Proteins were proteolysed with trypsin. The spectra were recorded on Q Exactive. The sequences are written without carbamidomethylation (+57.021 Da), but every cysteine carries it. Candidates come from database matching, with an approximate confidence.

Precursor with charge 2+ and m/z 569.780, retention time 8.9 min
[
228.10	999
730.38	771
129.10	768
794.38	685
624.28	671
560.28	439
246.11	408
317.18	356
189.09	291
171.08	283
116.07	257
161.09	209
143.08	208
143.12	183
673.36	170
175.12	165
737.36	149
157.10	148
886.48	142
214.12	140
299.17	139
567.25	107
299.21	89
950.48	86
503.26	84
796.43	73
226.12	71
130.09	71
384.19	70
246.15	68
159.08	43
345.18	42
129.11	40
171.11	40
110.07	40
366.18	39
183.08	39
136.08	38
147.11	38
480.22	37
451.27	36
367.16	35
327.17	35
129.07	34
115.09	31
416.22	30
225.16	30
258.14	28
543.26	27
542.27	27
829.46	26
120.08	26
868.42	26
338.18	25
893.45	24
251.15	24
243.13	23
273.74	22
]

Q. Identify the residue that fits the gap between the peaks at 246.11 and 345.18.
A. The gap is 99.07, which matches valine (V), residue mass 99.07.

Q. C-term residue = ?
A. Arginine, written R.

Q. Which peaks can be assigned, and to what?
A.
y1 175.12
y2 246.15
y4 480.22
y5 567.25
y6 624.28
y7 737.36
y8 794.38
y9 893.45
y10 950.48
b2 189.09
b3 246.11
b4 345.18
y5-CH4SO 503.26
y6-CH4SO 560.28
y7-CH4SO 673.36
y8-CH4SO 730.38
y9-CH4SO 829.46
y10-CH4SO 886.48
b2-H2O 171.08
b3-H2O 228.10
b4-H2O 327.17
b5-H2O 384.19
a2 161.09
a4 317.18
internal GV-CO 129.10
internal GL-CO 143.12
internal GV 157.10
internal TG 159.08
internal GL 171.11
internal GVG 214.12
internal TGV 258.14
immonium R 129.11

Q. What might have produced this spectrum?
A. STGVGLGSSM(+15.99)AR - very strong, 99%

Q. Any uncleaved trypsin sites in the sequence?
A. None present.

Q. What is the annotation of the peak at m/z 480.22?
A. The identity of the m/z 480.22 peak is y4: the last 4 residues (SMAR), charge 1+.